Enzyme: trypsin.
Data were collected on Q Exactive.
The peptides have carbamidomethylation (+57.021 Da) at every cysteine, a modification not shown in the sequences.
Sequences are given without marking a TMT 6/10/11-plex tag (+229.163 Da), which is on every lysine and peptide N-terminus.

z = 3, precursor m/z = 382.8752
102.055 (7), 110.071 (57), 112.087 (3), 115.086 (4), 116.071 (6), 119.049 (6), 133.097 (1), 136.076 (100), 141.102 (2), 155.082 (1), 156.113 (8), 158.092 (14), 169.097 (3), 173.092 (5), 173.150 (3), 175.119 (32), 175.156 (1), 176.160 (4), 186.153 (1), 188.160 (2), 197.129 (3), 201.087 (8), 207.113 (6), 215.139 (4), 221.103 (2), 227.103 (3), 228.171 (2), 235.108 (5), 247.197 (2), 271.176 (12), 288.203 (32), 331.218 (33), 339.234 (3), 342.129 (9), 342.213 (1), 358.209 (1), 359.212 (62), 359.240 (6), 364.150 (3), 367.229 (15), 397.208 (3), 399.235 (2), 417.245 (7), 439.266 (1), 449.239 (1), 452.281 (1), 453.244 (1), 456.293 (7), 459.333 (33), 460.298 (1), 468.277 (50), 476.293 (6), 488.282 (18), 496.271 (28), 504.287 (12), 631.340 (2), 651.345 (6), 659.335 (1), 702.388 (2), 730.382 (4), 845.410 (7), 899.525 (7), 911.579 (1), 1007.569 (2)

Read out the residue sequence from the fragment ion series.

The precursor at m/z 382.8752, charge 3+, has a neutral mass of 1145.604 Da.

y ladder from the C-terminus, baseline water + proton = 19.018:
y1 175.119: +156.101 = R
y2 288.203: +113.084 = L/I
y3 417.245: +129.042 = E
y4 488.282: +71.037 = A
y5 651.345: +163.063 = Y
From the end of the y ladder to the whole peptide (MH+): 495.27 = a gap, perhaps E + H, after taking off the terminal +229.16

b-ion ladder, read starting at the N-terminus, from a single proton (1.007):
b1 359.212: +358.205 = E with the terminal +229.16
b2 496.271: +137.059 = H
b3 659.335: +163.064 = Y

The peptide assignment is EHYAELR, for which the calculated mass is 1145.603 Da. The steps do not tell L from I, so the letters chosen there are not shown by the ladders.

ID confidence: 99%
Annotated peaks:
imm. Y: 136.076
b1: 359.212
imm. H: 110.071
a2: 468.277
a1: 331.218
y1: 175.119
y2: 288.203
b2: 496.271
y4: 488.282
y1-NH3: 158.092
y2-NH3: 271.176
internal AE: 201.087
y3: 417.245
imm. E: 102.055
internal YA-CO: 207.113
y5: 651.345
internal YA: 235.108
internal AE-CO: 173.092
imm. R-NH3: 112.087
internal YAE: 364.150
y3-H2O: 399.235
a3: 631.340
b3: 659.335